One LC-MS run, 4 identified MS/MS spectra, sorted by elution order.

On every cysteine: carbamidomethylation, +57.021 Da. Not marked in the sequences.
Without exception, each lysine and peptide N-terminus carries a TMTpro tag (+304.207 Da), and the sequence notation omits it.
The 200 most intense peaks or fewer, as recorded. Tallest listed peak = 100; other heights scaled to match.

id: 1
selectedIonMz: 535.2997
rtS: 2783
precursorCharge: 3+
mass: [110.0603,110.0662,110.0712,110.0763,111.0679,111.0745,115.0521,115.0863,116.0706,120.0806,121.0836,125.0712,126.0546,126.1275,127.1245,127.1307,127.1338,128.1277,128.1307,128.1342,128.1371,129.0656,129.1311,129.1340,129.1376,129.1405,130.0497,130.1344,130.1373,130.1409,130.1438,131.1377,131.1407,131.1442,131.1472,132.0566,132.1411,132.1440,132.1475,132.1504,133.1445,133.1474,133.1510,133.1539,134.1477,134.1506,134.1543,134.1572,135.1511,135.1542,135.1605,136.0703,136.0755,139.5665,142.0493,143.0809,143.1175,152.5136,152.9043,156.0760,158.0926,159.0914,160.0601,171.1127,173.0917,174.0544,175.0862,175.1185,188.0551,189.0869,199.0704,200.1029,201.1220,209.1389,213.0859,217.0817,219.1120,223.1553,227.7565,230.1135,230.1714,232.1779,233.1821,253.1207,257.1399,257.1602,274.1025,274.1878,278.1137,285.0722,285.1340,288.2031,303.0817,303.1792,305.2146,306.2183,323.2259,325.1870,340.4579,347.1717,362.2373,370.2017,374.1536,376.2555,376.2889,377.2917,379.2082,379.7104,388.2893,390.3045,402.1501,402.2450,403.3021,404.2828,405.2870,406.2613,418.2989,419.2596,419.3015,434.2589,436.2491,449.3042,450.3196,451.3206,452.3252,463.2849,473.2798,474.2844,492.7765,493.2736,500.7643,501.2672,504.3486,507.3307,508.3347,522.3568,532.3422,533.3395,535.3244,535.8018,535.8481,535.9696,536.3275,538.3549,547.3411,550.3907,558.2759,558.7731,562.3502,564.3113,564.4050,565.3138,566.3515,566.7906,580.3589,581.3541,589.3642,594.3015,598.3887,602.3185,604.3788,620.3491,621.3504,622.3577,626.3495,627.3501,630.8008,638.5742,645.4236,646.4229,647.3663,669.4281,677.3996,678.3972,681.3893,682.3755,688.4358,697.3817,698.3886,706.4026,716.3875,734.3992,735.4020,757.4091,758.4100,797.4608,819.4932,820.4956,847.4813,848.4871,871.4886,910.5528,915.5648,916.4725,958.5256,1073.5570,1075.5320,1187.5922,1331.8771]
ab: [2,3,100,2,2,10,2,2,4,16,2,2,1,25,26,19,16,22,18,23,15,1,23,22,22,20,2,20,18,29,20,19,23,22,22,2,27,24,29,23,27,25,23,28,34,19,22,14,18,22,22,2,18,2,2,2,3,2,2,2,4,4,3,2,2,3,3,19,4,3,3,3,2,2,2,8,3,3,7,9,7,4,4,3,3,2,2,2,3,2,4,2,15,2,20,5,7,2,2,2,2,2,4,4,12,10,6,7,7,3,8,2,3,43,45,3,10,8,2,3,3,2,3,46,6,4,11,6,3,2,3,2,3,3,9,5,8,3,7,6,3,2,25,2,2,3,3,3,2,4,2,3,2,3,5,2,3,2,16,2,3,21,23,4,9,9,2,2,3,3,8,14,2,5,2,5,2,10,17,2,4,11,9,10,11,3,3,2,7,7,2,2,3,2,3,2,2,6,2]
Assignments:
175.1185  y1 +R
274.1878  y2 +V
402.2450  y3 +Q
473.2798  y4 +A
620.3491  y5 +F
757.4091  y6 +H
379.2082  y6^2+
418.2989  b1 +L
532.3422  b2 +N
647.3663  b3 +N(+0.98)
734.3992  b4 +S
847.4813  b5 +L
492.7765  b6^2+ +H
158.0926  y1-NH3
257.1602  y2-NH3
716.3875  b4-H2O
390.3045  a1
504.3486  a2
706.4026  a4
819.4932  a5
347.1717  internal-FAQ
110.0712  imm(H)
120.0806  imm(F)
305.2146  whole tag
126.1275  reporter
127.1245  reporter
127.1307  reporter
127.1338  reporter
128.1277  reporter
128.1307  reporter
128.1342  reporter
128.1371  reporter
129.1311  reporter
129.1340  reporter
129.1376  reporter
129.1405  reporter
130.1344  reporter
130.1373  reporter
130.1409  reporter
130.1438  reporter
131.1377  reporter
131.1407  reporter
131.1442  reporter
131.1472  reporter
132.1411  reporter
132.1440  reporter
132.1475  reporter
132.1504  reporter
133.1445  reporter
133.1474  reporter
133.1510  reporter
133.1539  reporter
134.1477  reporter
134.1506  reporter
134.1543  reporter
134.1572  reporter
135.1511  reporter
135.1542  reporter
135.1605  reporter
111.0745  imm(H) isotope
121.0836  imm(F) isotope
306.2183  whole tag isotope
419.3015  b1 isotope
474.2844  y4 isotope
493.2736  b6^2+ isotope
735.4020  b4 isotope
820.4956  a5 isotope
848.4871  b5 isotope
First choice: LNN(+0.98)SLHFAQVR
Est. probability: 0.95
Chemical formula: C65[13C]7H115N19[15N]2O20
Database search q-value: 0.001
Protein: N-alpha-acetyltransferase 25, NatB auxiliary subunit (NAA25, Q14CX7)
Species: Homo sapiens
Neutral mass: 1602.877 Da

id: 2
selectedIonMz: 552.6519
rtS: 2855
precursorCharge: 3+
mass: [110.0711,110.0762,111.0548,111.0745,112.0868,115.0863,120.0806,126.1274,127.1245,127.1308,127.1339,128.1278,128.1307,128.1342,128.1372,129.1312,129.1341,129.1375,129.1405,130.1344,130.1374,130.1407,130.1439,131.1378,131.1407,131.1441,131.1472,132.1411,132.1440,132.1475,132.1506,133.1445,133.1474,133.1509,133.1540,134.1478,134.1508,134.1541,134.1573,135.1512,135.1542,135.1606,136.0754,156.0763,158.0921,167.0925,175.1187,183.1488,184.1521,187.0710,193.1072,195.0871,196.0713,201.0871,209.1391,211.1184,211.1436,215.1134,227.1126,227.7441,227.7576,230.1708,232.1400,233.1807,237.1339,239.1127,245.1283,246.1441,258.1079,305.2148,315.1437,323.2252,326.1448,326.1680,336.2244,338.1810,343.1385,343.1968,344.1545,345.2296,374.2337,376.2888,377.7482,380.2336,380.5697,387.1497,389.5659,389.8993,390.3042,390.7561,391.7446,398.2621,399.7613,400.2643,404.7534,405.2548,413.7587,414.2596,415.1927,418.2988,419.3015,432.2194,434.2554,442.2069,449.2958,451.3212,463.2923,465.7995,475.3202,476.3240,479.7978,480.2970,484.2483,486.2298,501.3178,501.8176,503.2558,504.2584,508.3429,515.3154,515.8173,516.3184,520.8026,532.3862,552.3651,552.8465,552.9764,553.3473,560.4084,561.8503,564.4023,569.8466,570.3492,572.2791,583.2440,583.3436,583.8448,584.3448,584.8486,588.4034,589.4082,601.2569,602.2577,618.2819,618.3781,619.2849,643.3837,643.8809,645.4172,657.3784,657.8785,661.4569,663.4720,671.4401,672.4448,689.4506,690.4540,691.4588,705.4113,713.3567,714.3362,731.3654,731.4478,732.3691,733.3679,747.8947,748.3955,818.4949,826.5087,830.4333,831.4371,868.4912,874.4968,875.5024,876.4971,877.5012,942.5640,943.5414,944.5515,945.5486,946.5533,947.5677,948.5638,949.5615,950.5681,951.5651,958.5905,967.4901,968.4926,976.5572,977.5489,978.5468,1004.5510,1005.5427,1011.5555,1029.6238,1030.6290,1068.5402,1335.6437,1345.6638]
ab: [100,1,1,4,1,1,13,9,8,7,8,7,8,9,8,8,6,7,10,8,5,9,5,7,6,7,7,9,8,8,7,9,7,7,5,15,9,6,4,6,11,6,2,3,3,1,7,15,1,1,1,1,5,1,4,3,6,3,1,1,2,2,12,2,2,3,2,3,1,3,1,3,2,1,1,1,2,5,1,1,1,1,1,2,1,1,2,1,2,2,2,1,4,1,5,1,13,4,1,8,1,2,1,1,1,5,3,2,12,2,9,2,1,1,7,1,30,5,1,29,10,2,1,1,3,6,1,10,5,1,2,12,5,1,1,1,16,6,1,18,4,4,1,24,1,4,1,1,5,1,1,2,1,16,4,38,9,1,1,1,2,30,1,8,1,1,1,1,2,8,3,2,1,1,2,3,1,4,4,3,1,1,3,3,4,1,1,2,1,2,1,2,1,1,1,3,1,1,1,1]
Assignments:
175.1187  y1 +R
232.1400  y2 +G
432.2194  y4 +AE
503.2558  y5 +A
618.2819  y6 +N(+0.98)
731.3654  y7 +L
830.4333  y8 +V
967.4901  y9 +H
484.2483  y9^2+
1068.5402  y10 +T
418.2988  b1 +L
475.3202  b2 +G
588.4034  b3 +I
689.4506  b4 +T
826.5087  b5 +H
413.7587  b5^2+
463.2923  b6^2+ +V
158.0921  y1-NH3
215.1134  y2-NH3
344.1545  y3-NH3
415.1927  y4-NH3
486.2298  y5-NH3
601.2569  y6-NH3
713.3567  y7-H2O
714.3362  y7-NH3
671.4401  b4-H2O
404.7534  b5-H2O^2+
390.3042  a1
560.4084  a3
661.4569  a4
187.0710  internal-N(+0.98)A
201.0871  internal-AE
209.1391  internal-HV-CO
211.1184  internal-TH-CO
237.1339  internal-HV
239.1127  internal-TH
258.1079  internal-N(+0.98)AA
338.1810  internal-THV
387.1497  internal-N(+0.98)AAE
110.0711  imm(H)
112.0868  imm(R-NH3)
305.2148  whole tag
126.1274  reporter
127.1245  reporter
127.1308  reporter
127.1339  reporter
128.1278  reporter
128.1307  reporter
128.1342  reporter
128.1372  reporter
129.1312  reporter
129.1341  reporter
129.1375  reporter
129.1405  reporter
130.1344  reporter
130.1374  reporter
130.1407  reporter
130.1439  reporter
131.1378  reporter
131.1407  reporter
131.1441  reporter
131.1472  reporter
132.1411  reporter
132.1440  reporter
132.1475  reporter
132.1506  reporter
133.1445  reporter
133.1474  reporter
133.1509  reporter
133.1540  reporter
134.1478  reporter
134.1508  reporter
134.1541  reporter
134.1573  reporter
135.1512  reporter
135.1542  reporter
135.1606  reporter
111.0745  imm(H) isotope
405.2548  b5-H2O^2+ isotope
414.2596  b5^2+ isotope
419.3015  b1 isotope
476.3240  b2 isotope
504.2584  y5 isotope
589.4082  b3 isotope
602.2577  y6-NH3 isotope
619.2849  y6 isotope
672.4448  b4-H2O isotope
690.4540  b4 isotope
691.4588  b4 2nd isotope
732.3691  y7 isotope
733.3679  y7 2nd isotope
831.4371  y8 isotope
968.4926  y9 isotope
First choice: LGITHVLN(+0.98)AAEGR
Est. probability: 0.99
Chemical formula: C66[13C]7H123N19[15N]2O22
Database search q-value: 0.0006
Protein: Dual specificity protein phosphatase 3 (DUSP3, P51452)
Species: Homo sapiens
Neutral mass: 1654.934 Da

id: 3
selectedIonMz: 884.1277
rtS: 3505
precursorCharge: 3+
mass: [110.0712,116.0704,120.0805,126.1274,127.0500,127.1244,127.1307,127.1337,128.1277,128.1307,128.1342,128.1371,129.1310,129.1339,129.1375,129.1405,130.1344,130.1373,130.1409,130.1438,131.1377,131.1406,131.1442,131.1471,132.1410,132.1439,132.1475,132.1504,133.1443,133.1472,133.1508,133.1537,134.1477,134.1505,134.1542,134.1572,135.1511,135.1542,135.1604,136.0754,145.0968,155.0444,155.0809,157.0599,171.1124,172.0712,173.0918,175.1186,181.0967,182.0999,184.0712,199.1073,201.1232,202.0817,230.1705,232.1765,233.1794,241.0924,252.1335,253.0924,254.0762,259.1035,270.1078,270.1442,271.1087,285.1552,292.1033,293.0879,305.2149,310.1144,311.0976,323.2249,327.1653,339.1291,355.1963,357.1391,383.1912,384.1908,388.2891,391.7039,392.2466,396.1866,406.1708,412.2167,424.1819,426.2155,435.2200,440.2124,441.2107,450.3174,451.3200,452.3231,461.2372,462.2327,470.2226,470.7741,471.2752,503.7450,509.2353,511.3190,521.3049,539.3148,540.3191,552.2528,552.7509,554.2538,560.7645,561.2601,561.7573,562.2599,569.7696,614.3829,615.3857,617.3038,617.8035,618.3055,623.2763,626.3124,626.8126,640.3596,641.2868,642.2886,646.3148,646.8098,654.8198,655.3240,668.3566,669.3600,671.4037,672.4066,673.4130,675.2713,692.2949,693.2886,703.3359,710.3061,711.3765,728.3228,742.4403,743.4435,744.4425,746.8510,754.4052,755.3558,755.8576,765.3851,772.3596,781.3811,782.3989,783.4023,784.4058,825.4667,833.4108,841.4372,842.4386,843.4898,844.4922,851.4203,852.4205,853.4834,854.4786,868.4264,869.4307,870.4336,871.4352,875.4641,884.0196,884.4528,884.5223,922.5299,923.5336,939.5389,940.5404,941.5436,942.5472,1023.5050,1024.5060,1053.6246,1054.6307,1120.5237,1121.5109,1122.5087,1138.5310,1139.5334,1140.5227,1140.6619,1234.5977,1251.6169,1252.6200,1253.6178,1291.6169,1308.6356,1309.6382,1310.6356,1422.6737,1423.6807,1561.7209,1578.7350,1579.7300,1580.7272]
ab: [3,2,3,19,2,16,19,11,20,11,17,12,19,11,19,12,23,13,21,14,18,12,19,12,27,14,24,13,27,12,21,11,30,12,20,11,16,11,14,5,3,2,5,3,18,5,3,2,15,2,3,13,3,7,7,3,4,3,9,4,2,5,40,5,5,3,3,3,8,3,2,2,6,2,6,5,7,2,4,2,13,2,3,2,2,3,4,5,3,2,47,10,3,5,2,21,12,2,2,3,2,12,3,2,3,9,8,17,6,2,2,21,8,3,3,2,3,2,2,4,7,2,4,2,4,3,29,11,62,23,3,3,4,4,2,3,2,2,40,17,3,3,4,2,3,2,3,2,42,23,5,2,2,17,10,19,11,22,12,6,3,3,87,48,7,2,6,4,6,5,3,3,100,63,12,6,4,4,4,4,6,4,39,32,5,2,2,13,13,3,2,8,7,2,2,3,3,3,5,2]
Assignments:
451.3200  y1 +K
614.3829  y2 +Y
671.4037  y3 +G
742.4403  y4 +A
843.4898  y5 +T
940.5404  y6 +P
470.7741  y6^2+
1053.6246  y7 +L
1140.6619  y8 +S
392.2466  b1 +S
539.3148  b2 +F
668.3566  b3 +E
782.3989  b4 +N
869.4307  b5 +S
1023.5050  b7 +PG
1138.5310  b8 +D
1251.6169  b9 +L
1308.6356  b10 +G
1422.6737  b11 +N
922.5299  y6-H2O
521.3049  b2-H2O
851.4203  b5-H2O
1120.5237  b8-H2O
1121.5109  b8-NH3
1234.5977  b9-NH3
1291.6169  b10-NH3
1578.7350  b13-H2O
1579.7300  b13-NH3
511.3190  a2
640.3596  a3
754.4052  a4
841.4372  a5
145.0968  internal-TA-CO
155.0809  internal-PG
171.1124  internal-LG
172.0712  internal-GN
173.0918  internal-TA
181.0967  internal-PT-H2O
184.0712  internal-NS-H2O
199.1073  internal-PT
201.1232  internal-SL
202.0817  internal-NS
241.0924  internal-GNS-H2O
252.1335  internal-PTA-H2O
259.1035  internal-GNS
270.1078  internal-PGD
270.1442  internal-PTA
285.1552  internal-LGN
327.1653  internal-PTAG
357.1391  internal-SPGD
383.1912  internal-PGDL
440.2124  internal-PGDLG
554.2538  internal-PGDLGN
120.0805  imm(F)
136.0754  imm(Y)
305.2149  whole tag
126.1274  reporter
127.1244  reporter
127.1307  reporter
127.1337  reporter
128.1277  reporter
128.1307  reporter
128.1342  reporter
128.1371  reporter
129.1310  reporter
129.1339  reporter
129.1375  reporter
129.1405  reporter
130.1344  reporter
130.1373  reporter
130.1409  reporter
130.1438  reporter
131.1377  reporter
131.1406  reporter
131.1442  reporter
131.1471  reporter
132.1410  reporter
132.1439  reporter
132.1475  reporter
132.1504  reporter
133.1443  reporter
133.1472  reporter
133.1508  reporter
133.1537  reporter
134.1477  reporter
134.1505  reporter
134.1542  reporter
134.1572  reporter
135.1511  reporter
135.1542  reporter
135.1604  reporter
182.0999  internal-PT-H2O isotope
271.1087  internal-PGD isotope
384.1908  internal-PGDL isotope
452.3231  y1 isotope
471.2752  y6^2+ isotope
540.3191  b2 isotope
615.3857  y2 isotope
669.3600  b3 isotope
672.4066  y3 isotope
673.4130  y3 2nd isotope
743.4435  y4 isotope
744.4425  y4 2nd isotope
783.4023  b4 isotope
784.4058  b4 2nd isotope
842.4386  a5 isotope
844.4922  y5 isotope
852.4205  b5-H2O isotope
870.4336  b5 isotope
871.4352  b5 2nd isotope
923.5336  y6-H2O isotope
941.5436  y6 isotope
942.5472  y6 2nd isotope
1024.5060  b7 isotope
1054.6307  y7 isotope
1122.5087  b8-NH3 isotope
1139.5334  b8 isotope
1252.6200  b9 isotope
1253.6178  b9 2nd isotope
1309.6382  b10 isotope
1310.6356  b10 2nd isotope
1423.6807  b11 isotope
1580.7272  b13-NH3 isotope
First choice: SFENSPGDLGNSSLPTAGYK with an M+1 precursor
Est. probability: 0.99
Chemical formula: C104[13C]14H183N25[15N]4O39
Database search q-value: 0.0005
Protein: Protein AF-10 (MLLT10, P55197)
Species: Homo sapiens
Neutral mass: 2649.361 Da (M+1 peak)

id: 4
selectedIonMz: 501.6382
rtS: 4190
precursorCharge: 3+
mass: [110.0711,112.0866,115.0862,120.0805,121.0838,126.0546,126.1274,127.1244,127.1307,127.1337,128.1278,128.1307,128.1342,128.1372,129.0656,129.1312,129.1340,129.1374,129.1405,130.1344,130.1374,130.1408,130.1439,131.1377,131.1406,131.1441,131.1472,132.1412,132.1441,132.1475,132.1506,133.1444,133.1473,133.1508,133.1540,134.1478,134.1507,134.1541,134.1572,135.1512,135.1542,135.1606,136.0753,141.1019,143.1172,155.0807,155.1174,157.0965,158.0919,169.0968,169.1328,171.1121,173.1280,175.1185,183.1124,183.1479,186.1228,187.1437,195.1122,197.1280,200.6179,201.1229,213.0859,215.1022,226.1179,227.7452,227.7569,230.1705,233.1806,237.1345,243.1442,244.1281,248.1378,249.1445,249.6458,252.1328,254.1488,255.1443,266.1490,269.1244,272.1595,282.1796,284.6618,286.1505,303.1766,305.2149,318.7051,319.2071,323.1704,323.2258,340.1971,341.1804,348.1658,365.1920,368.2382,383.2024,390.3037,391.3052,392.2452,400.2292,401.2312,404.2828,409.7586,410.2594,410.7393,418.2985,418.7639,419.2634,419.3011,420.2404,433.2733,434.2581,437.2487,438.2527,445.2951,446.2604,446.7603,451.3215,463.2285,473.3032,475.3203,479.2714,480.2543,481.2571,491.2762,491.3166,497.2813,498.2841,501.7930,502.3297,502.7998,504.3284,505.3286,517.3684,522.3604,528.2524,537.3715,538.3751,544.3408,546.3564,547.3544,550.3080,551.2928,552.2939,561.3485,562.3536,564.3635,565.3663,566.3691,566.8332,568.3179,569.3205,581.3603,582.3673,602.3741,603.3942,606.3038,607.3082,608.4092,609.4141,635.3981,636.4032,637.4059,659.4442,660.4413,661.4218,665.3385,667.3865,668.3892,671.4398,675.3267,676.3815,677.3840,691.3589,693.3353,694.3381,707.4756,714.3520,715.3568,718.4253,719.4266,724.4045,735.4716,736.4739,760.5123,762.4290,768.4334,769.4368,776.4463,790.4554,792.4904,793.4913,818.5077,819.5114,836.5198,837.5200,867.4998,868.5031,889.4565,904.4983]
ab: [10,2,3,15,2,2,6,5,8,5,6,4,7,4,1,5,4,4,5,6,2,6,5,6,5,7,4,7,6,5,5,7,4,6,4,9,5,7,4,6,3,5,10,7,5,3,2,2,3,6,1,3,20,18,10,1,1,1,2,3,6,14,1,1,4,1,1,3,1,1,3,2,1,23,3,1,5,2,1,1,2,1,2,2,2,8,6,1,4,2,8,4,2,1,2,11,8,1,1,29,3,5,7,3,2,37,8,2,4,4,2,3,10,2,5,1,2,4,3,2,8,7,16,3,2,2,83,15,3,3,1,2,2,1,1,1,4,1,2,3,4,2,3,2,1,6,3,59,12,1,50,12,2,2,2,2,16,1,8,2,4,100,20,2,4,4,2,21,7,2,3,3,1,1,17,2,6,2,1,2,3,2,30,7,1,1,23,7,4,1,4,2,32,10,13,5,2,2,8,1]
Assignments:
175.1185  y1 +R
303.1766  y3 +GA
400.2292  y4 +P
200.6179  y4^2+
497.2813  y5 +P
249.1445  y5^2+
568.3179  y6 +A
284.6618  y6^2+
667.3865  y7 +V
768.4334  y8 +T
867.4998  y9 +V
434.2581  y9^2+
418.2985  b1 +L
565.3663  b2 +F
636.4032  b3 +A
735.4716  b4 +V
836.5198  b5 +T
158.0919  y1-NH3
286.1505  y3-NH3
383.2024  y4-NH3
480.2543  y5-NH3
551.2928  y6-NH3
547.3544  b2-H2O
818.5077  b5-H2O
390.3037  a1
537.3715  a2
608.4092  a3
707.4756  a4
129.0656  internal-GA
141.1019  internal-AP-CO
143.1172  internal-AV-CO
155.0807  internal-PG
169.0968  internal-AP
171.1121  internal-AV
173.1280  internal-VT-CO
183.1124  internal-VT-H2O
195.1122  internal-PP
201.1229  internal-VT
226.1179  internal-PGA
252.1328  internal-PPG
254.1488  internal-AVT-H2O
266.1490  internal-APP
272.1595  internal-AVT
323.1704  internal-APPG
112.0866  imm(R-NH3)
120.0805  imm(F)
305.2149  whole tag
126.1274  reporter
127.1244  reporter
127.1307  reporter
127.1337  reporter
128.1278  reporter
128.1307  reporter
128.1342  reporter
128.1372  reporter
129.1312  reporter
129.1340  reporter
129.1374  reporter
129.1405  reporter
130.1344  reporter
130.1374  reporter
130.1408  reporter
130.1439  reporter
131.1377  reporter
131.1406  reporter
131.1441  reporter
131.1472  reporter
132.1412  reporter
132.1441  reporter
132.1475  reporter
132.1506  reporter
133.1444  reporter
133.1473  reporter
133.1508  reporter
133.1540  reporter
134.1478  reporter
134.1507  reporter
134.1541  reporter
134.1572  reporter
135.1512  reporter
135.1542  reporter
135.1606  reporter
121.0838  imm(F) isotope
249.6458  y5^2+ isotope
391.3052  a1 isotope
401.2312  y4 isotope
419.3011  b1 isotope
481.2571  y5-NH3 isotope
498.2841  y5 isotope
538.3751  a2 isotope
552.2939  y6-NH3 isotope
566.3691  b2 isotope
569.3205  y6 isotope
609.4141  a3 isotope
637.4059  b3 isotope
668.3892  y7 isotope
736.4739  b4 isotope
769.4368  y8 isotope
819.5114  b5-H2O isotope
837.5200  b5 isotope
868.5031  y9 isotope
First choice: LFAVTVAPPGAR
Est. probability: 0.99
Chemical formula: C64[13C]7H116N16[15N]2O17
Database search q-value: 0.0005
Protein: Heterogeneous nuclear ribonucleoprotein U (HNRNPU, Q00839)
Species: Homo sapiens
Neutral mass: 1501.893 Da

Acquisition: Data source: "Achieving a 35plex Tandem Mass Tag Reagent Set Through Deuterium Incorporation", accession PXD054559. Sample organism: Homo sapiens. Sample conditions: material: cells. enzyme=trypsin. How were the ions fragmented? By HCD.